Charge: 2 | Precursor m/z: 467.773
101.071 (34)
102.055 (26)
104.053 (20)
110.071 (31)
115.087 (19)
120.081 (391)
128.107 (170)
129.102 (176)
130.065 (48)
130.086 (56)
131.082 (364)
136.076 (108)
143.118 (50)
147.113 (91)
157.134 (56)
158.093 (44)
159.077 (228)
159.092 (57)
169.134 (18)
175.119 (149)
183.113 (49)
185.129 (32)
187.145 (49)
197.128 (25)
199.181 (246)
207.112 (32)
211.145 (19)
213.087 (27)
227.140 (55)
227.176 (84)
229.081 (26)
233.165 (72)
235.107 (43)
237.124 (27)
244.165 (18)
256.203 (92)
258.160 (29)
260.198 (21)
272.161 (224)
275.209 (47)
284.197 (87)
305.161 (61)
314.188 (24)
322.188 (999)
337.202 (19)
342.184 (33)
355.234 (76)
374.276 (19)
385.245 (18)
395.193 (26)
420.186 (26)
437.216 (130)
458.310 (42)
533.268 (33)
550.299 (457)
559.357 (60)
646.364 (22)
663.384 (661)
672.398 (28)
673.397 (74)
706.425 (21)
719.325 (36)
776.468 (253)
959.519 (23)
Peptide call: SAIILDFR
Assignment confidence: 0.99
Other candidates: -
Modified residues: none
Formula: C43H71N11O12
Monoisotopic mass: 933.5284 Da
Matched intensity: 68%
Bond coverage: 6 of 7
Source protein: Peptidase M14 domain-containing protein (101740426, A0A8R2R947)
Protein positions: 423-430
Organism: Bombyx mori
Neutral mass: 933.531 Da
Order not fixed by the main ion series: S1-A2
Fragment assignments:
101.071 (34) ?
102.055 (26) ?
104.053 (20) ?
110.071 (31) ?
115.087 (19) ?
120.081 (391) imm F
128.107 (170) ?
129.102 (176) ?
130.065 (48) ?
130.086 (56) ?
131.082 (364) a2
136.076 (108) ?
143.118 (50) ?
147.113 (91) ?
157.134 (56) internal AI-CO
158.093 (44) y1-NH3
159.077 (228) b2
159.092 (57) ?
169.134 (18) ?
175.119 (149) y1
183.113 (49) ?
185.129 (32) internal AI
187.145 (49) ?
197.128 (25) ?
199.181 (246) internal II-CO
207.112 (32) ?
211.145 (19) ?
213.087 (27) ?
227.140 (55) ?
227.176 (84) internal II
229.081 (26) ?
233.165 (72) ?
235.107 (43) ?
237.124 (27) ?
244.165 (18) a3
256.203 (92) ?
258.160 (29) ?
260.198 (21) ?
272.161 (224) b3
275.209 (47) ?
284.197 (87) ?
305.161 (61) y2-NH3
314.188 (24) ?
322.188 (999) y2
337.202 (19) ?
342.184 (33) ?
355.234 (76) ?
374.276 (19) ?
385.245 (18) b4
395.193 (26) ?
420.186 (26) y3-NH3
437.216 (130) y3
458.310 (42) ?
533.268 (33) y4-NH3
550.299 (457) y4
559.357 (60) ?
646.364 (22) y5-NH3
663.384 (661) y5
672.398 (28) ?
673.397 (74) ?
706.425 (21) ?
719.325 (36) ?
776.468 (253) y6
959.519 (23) ?

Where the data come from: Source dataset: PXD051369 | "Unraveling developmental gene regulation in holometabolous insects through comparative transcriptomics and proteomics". Origin (species): Bombyx mori. Proteins were subjected to digestion with trypsin. Spectra were acquired by HCD fragmentation; the instrument was Orbitrap Exploris 480.